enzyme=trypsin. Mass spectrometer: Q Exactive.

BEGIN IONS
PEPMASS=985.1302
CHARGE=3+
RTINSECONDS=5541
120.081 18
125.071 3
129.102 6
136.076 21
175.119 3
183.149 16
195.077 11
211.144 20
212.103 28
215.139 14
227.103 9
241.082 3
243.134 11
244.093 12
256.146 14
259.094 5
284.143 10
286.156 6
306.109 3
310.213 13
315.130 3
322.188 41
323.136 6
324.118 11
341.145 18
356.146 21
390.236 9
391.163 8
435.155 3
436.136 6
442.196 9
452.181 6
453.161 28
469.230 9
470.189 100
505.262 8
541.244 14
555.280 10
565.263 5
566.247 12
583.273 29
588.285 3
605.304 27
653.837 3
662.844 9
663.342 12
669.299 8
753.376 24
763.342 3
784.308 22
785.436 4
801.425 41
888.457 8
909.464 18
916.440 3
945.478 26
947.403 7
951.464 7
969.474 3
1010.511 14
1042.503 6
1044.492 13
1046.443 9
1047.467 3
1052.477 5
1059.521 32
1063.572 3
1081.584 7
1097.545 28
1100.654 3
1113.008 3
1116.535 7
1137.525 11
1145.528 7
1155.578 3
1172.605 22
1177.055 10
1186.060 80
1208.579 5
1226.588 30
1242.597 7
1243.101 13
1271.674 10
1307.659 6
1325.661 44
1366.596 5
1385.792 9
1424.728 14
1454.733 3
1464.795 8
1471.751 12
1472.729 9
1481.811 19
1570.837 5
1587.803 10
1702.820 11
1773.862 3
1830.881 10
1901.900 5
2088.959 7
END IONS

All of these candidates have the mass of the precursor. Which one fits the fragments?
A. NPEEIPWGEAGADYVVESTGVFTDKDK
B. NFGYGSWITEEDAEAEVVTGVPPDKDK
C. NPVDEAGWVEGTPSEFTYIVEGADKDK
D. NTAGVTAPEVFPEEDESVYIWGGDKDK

Answer: A

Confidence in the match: 99%
Peaks accounted for:
* 390.236 = y3 +KDK
* 505.262 = y4 +D
* 753.376 = y6 +FT
* 909.464 = y8 +GV
* 1010.511 = y9 +T
* 1097.545 = y10 +S
* 1226.588 = y11 +E
* 1325.661 = y12 +V
* 663.342 = y12++
* 1424.728 = y13 +V
* 1587.803 = y14 +Y
* 1702.820 = y15 +D
* 1773.862 = y16 +A
* 1830.881 = y17 +G
* 1901.900 = y18 +A
* 951.464 = y18++
* 1044.492 = y20++ +GE
* 1137.525 = y21++ +W
* 1186.060 = y22++ +P
* 1242.597 = y23++ +I
* 212.103 = b2 +NP
* 341.145 = b3 +E
* 470.189 = b4 +E
* 583.273 = b5 +I
* 1052.477 = b9
* 1366.596 = b13
* 129.102 = y1-H2O
* 1208.579 = y11-H2O
* 1307.659 = y12-H2O
* 1177.055 = y22-H2O++
* 195.077 = b2-NH3
* 323.136 = b3-H2O
* 324.118 = b3-NH3
* 452.181 = b4-H2O
* 453.161 = b4-NH3
* 565.263 = b5-H2O
* 566.247 = b5-NH3
* 442.196 = a4
* 555.280 = a5
* 183.149 = IP-CO internal
* 211.144 = IP internal
* 215.139 = EI-CO internal
* 227.103 = PE internal
* 241.082 = EE-H2O internal
* 243.134 = EI internal
* 244.093 = GAD internal
* 259.094 = EE internal
* 315.130 = GEAG internal
* 356.146 = PEE internal
* 469.230 = PEEI internal
* 541.244 = PWGEA internal
* 120.081 = immonium F
* 136.076 = immonium Y
* 1243.101 = y23++ isotope